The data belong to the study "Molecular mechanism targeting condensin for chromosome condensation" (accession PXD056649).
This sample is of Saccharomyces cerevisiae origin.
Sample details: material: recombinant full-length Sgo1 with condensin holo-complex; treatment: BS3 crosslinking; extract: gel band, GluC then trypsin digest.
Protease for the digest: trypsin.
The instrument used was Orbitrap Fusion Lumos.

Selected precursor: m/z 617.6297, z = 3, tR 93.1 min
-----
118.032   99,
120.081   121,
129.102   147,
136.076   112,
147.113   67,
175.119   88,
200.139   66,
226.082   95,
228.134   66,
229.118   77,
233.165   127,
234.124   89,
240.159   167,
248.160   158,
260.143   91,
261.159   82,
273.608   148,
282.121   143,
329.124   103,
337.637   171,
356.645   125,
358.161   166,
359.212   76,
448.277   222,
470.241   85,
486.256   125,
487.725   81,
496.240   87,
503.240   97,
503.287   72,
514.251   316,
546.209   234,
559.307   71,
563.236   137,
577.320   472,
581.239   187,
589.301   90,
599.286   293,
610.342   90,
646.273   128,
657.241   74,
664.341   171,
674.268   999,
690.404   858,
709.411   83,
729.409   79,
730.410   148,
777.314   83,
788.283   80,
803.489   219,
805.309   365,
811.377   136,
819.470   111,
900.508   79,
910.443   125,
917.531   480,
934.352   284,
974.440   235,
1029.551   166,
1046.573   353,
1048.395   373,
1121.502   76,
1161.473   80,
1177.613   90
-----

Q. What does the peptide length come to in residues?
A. 15 residues long.

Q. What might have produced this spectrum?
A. RDC[Carbamidomethyl]NQMENLLESITK
Estimated confidence: 0.99

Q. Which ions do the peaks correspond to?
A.
b5 674.268
y6 690.404
y8 917.531
y5 577.320
b8 1048.395
b6 805.309
y9 1046.573
b7 934.352
b4 546.209
y4 448.277
y7 803.489
b9^2+ 581.239
b5^2+ 337.637
y9-NH3 1029.551
y2 248.160
b4^2+ 273.608
y1-H2O 129.102
a5 646.273
b5-NH3^2+ 329.124
y10 1177.613
a6 777.314
b9 1161.473
b6-NH3 788.283
y8-NH3 900.508
b5-NH3 657.241
y5-H2O 559.307
y1 147.113
internal NL 228.134
internal NL-CO 200.139

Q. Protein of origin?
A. Condensin complex subunit 1 (YCS4, Q06156), residues 159 to 173.

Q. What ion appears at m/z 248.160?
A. The peak at m/z 248.160 is assigned to y2, which represents the last 2 residues (TK), charge 1+.

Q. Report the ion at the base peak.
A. The ion b5 gives the peak at m/z 674.268; it corresponds to the first 5 residues (RDCNQ), charge 1+.